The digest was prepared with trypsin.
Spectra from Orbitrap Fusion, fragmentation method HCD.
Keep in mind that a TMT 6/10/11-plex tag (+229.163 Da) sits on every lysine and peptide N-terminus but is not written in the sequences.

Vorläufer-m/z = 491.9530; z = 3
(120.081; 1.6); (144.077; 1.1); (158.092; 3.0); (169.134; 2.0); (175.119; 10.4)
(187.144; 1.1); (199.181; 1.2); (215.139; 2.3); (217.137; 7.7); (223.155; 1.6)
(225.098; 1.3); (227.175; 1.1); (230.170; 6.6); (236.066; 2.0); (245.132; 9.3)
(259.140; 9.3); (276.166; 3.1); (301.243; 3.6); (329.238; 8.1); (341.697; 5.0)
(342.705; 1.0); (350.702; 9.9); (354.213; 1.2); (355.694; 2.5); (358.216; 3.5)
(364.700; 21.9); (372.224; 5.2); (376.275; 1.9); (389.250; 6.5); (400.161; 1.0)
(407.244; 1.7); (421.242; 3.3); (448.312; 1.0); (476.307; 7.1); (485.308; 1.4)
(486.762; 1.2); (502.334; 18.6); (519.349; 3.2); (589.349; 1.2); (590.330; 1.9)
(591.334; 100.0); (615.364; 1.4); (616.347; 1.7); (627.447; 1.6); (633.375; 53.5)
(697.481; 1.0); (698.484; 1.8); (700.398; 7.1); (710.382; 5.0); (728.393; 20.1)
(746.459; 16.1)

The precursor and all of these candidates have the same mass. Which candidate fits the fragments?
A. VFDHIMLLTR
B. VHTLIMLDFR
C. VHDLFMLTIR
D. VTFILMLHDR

(A)
In terms of matched b and y ions, the counts are 13 for A, 2 for B, 7 for C and 2 for D.

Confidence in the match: high
Assigned peaks:
mz,ion
120.081,immonium F
158.092,y(1)-NH3
175.119,y(1)
187.144,internal LT-CO
199.181,internal LL-CO
215.139,internal LT
217.137,internal IM-CO
227.175,internal LL
230.170,cleaved tag
245.132,internal IM
259.140,y(2)-NH3
276.166,y(2)
301.243,a(1)
329.238,b(1)
355.694,b(4)-H2O(2+)
358.216,internal IML
364.700,b(4)(2+)
372.224,y(3)-NH3
389.250,y(3)
400.161,internal FDH
421.242,b(5)(2+)
448.312,a(2)
476.307,b(2)
485.308,y(4)-NH3
486.762,b(6)(2+)
502.334,y(4)
591.334,b(3)
615.364,y(5)-H2O
616.347,y(5)-NH3
633.375,y(5)
700.398,a(4)
710.382,b(4)-H2O
728.393,b(4)
746.459,y(6)